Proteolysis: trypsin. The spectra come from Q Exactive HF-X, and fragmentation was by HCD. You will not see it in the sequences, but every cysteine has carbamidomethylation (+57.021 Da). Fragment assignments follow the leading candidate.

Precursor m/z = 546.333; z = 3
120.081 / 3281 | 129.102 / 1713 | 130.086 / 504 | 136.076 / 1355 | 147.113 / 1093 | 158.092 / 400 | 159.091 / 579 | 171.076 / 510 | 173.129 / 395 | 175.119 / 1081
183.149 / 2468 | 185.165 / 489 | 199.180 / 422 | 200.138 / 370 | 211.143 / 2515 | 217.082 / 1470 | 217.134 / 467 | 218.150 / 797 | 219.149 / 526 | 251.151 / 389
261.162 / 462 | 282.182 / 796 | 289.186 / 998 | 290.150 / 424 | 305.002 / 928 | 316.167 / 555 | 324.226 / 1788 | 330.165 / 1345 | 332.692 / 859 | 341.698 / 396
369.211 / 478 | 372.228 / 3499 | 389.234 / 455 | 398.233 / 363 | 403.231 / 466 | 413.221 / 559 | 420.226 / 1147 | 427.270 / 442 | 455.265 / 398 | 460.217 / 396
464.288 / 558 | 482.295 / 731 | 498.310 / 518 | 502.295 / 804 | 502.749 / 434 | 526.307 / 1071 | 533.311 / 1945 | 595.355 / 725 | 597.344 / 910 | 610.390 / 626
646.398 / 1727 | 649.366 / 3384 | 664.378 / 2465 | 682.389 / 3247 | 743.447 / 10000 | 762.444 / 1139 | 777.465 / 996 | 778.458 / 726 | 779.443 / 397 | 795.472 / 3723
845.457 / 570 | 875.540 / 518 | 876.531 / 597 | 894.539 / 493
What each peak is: 129.102 is y1-H2O, 130.086 is y1-NH3, 147.113 is y1, 158.092 is a2, 183.149 is PL-CO internal, 200.138 is y2-H2O, 211.143 is PL internal, 218.150 is y2, 282.182 is PLA internal, 289.186 is y3, 316.167 is IMA internal, 324.226 is PLI internal, 332.692 is b7-H2O²⁺, 341.698 is b7²⁺, 369.211 is PLAS internal, 372.228 is y7²⁺, 389.234 is b8-H2O²⁺, 420.226 is y4, 455.265 is PLIM internal, 482.295 is PLASL internal, 526.307 is PLIMA internal, 533.311 is y5, 595.355 is b6, 597.344 is PLIMAA internal, 646.398 is y6, 664.378 is b7-H2O, 682.389 is b7, 743.447 is y7, 777.465 is b8-H2O, 795.472 is b8, 876.531 is b9-H2O, 894.539 is b9
Peptide call: NAKPLASLVPLIMAAK [very strong]
Mods: none; Elemental formula: C75H133N19O19S; Intensity explained: 66%; Backbone bonds with an ion: 10 of 15; Observed mass: 1635.977 Da; Residues the ladder does not order: N1-A6